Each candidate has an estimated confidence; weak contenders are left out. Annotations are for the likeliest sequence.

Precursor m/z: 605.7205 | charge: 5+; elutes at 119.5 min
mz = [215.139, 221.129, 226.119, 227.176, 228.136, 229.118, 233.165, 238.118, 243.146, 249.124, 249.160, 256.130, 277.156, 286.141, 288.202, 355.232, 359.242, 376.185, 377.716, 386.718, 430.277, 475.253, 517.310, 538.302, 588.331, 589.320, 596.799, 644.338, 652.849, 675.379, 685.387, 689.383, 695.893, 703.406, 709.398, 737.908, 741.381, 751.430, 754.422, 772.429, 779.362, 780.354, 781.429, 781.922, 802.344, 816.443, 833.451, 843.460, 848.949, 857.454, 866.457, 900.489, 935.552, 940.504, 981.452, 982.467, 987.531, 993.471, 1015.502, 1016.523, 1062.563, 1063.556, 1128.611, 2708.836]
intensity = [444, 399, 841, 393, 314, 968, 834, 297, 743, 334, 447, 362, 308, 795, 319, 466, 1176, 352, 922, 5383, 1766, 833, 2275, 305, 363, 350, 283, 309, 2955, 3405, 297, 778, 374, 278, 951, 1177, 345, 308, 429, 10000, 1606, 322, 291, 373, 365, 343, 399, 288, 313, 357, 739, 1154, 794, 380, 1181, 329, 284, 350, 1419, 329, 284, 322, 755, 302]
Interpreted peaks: y2 +IR = 288.20, y3 +A = 359.24, y4 +A = 430.28, y5 +S = 517.31, y7 +AS = 675.38, y8 +P = 772.43, y8++ = 386.72, y9 +A = 843.46, y10 +G = 900.49, y11 +D = 1015.50, y12 +L = 1128.61, b2 +NK = 243.15, b6 = 685.39, b10++ = 538.30, b13++ +TAG = 652.85, b14++ +L = 709.40, b15++ +G = 737.91, b16++ +S = 781.43, y8-H2O = 754.42, y8-H2O++ = 377.72, y22-NH3++ = 1016.52, b2-NH3 = 226.12, b13-NH3++ = 644.34, b18-H2O++ = 866.46, int(TF-CO) = 221.13, int(GLG) = 228.14, int(LD) = 229.12, int(PAS-H2O) = 238.12, int(TF) = 249.12, int(PAS) = 256.13, int(LDG) = 286.14, int(FLD) = 376.19
Proposed peptide: NKTELVHGPVTAGLGSSTFLDGAPASSAAIR
Assignment confidence: 0.99
Modifications: none | Theoretical neutral mass: 3023.5676 Da | Precursor error: -0.5 ppm | Bonds covered: 17 of 30 | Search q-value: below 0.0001 | Source protein: Protein PAL1 (PAL1, Q05518) | Position in protein: 341-371 | Taxon: Saccharomyces cerevisiae | Residues whose order the peaks leave open: N1-K2, T3-V6, H7-V10, T11-G13, S17-F19, A25-S26, I30-R31

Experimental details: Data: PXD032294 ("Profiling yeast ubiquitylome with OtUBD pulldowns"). Sample organism: Saccharomyces cerevisiae. The peptides result from digestion with trypsin. Analysis was carried out on Q Exactive.